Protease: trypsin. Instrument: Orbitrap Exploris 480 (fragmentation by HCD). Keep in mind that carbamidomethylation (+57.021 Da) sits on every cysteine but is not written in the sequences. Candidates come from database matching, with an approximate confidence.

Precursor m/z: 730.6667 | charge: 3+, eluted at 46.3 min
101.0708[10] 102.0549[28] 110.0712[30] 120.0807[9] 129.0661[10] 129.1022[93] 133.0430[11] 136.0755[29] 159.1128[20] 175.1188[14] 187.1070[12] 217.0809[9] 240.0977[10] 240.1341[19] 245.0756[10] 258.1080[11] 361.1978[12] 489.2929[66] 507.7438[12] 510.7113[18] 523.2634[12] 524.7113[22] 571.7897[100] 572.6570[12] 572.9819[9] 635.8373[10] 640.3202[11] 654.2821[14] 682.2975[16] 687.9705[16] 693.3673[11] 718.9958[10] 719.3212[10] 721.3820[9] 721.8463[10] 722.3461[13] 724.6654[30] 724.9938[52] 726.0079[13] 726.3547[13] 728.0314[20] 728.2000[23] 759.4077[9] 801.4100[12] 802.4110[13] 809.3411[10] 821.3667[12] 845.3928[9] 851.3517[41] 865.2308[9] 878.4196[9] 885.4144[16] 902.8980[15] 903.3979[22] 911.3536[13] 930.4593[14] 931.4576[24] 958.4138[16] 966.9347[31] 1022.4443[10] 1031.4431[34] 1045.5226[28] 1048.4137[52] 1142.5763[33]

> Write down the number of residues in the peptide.
Residue count: 17.

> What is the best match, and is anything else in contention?
1. KEQYSCDHPPASWDWRK, probability 0.99

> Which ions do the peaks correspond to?
y3 (489.2929), y8 (1045.5226), y8^2 (523.2634), y9 (1142.5763), y9^2 (571.7897), y10^2 (640.3202), y13^2 (821.3667), y14^2 (902.8980), y15^2 (966.9347), y16^2 (1031.4431), y16^3 (687.9705), b7 (911.3536), b8 (1048.4137), b8^2 (524.7113), b14^2 (851.3517), b16^2 (1022.4443), y1-H2O (129.1022), y7-H2O (930.4593), y15-NH3^2 (958.4138), b2-H2O (240.1341), parent-H2O^3 (724.6654), parent-NH3^3 (724.9938), internal EQ-H2O (240.0977), internal EQ (258.1080), Q immonium (101.0708), E immonium (102.0549), H immonium (110.0712), C(cam) immonium (133.0430), Y immonium (136.0755), y14^2 13C (903.3979)